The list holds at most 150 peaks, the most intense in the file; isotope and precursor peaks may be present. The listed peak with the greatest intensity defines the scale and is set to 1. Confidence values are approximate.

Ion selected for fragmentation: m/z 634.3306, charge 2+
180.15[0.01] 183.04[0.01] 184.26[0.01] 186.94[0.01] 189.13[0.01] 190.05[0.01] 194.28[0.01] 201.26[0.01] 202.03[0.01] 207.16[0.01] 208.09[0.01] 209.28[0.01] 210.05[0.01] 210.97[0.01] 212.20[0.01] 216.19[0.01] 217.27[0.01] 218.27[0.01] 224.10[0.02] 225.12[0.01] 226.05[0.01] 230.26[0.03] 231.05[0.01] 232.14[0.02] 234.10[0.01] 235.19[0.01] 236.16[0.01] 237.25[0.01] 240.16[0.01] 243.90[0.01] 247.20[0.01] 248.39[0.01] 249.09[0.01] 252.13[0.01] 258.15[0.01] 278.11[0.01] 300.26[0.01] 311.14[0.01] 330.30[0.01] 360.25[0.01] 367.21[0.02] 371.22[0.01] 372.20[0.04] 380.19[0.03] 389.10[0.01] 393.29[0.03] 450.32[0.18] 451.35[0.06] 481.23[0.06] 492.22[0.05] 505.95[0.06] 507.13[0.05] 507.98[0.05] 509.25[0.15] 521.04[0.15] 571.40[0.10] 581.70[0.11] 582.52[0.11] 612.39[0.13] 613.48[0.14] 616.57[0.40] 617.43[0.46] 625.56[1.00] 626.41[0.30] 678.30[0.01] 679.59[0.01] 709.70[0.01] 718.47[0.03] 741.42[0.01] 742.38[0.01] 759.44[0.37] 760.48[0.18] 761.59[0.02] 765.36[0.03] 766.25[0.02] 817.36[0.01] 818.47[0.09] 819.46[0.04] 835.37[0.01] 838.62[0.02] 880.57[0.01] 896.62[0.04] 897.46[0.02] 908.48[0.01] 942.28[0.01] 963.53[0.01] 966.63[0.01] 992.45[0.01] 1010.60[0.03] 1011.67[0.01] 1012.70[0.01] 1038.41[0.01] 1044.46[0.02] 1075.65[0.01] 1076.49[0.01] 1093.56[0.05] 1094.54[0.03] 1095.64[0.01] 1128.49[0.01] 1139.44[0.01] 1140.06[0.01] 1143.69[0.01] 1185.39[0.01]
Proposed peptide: [+57.0215]-SINHPPDFKR (70%); other (30%)
Measured neutral mass: 1266.647 Da
Annotation:
ion	m/z
parent-H2O++	625.56
y(6)	759.44
y(6) iso1	760.48
y(3)	450.32
b(4)	509.25
b(7)	818.47
y(8)++	505.95
a(4)	481.23
y(3) iso1	451.35
b(4)-NH3	492.22
b(9)	1093.56
b(3)	372.20
y(7)	896.62
b(7) iso1	819.46
a(2)	230.26
b(9) iso1	1094.54
y(6)++	380.19
y(8)	1010.60
y(7) iso1	897.46
y(8) iso1	1011.67

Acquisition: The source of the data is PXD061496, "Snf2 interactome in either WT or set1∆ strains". In terms of species, the sample is from Saccharomyces cerevisiae. Conditions of this sample: material: Snf2-GFP affinity purification; extract: GFP nanobody pull-down, in-gel trypsin digest. Proteins were proteolysed with trypsin. Spectra from Orbitrap Fusion. MS2 resolution: low (0.5 m/z tolerance).